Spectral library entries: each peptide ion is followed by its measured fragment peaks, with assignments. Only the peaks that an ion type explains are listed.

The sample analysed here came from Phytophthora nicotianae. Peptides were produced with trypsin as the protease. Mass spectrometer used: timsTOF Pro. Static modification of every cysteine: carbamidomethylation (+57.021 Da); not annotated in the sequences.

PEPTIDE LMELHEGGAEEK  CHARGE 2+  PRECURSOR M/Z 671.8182
374.172 2 b3
590.276 2 y6
624.320 3 b5
662.807 2 parent-H2O++
719.324 5 y7
753.358 2 b6
856.386 6 y8
969.458 2 y9
1067.472 2 b10
1098.502 4 y10
1229.535 2 y11
1342.627 100 parent
Match confidence: 99%

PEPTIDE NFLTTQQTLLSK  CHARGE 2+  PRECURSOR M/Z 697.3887
262.117 9 b2
347.225 4 y3
375.204 23 b3
458.231 7 b4-H2O
460.306 5 y4
476.252 8 b4
561.361 9 y5
631.353 3 y11-H2O++
688.886 8 parent-NH3++
815.412 1 b7-H2O
817.480 20 y7
833.421 3 b7
918.526 59 y8
934.464 2 b8
1001.574 2 y9-H2O
1002.551 7 y9-NH3
1019.574 100 y9
1029.553 4 b9-H2O
1114.641 5 y10-H2O
1132.657 63 y10
1160.621 3 b10
Match confidence: 99%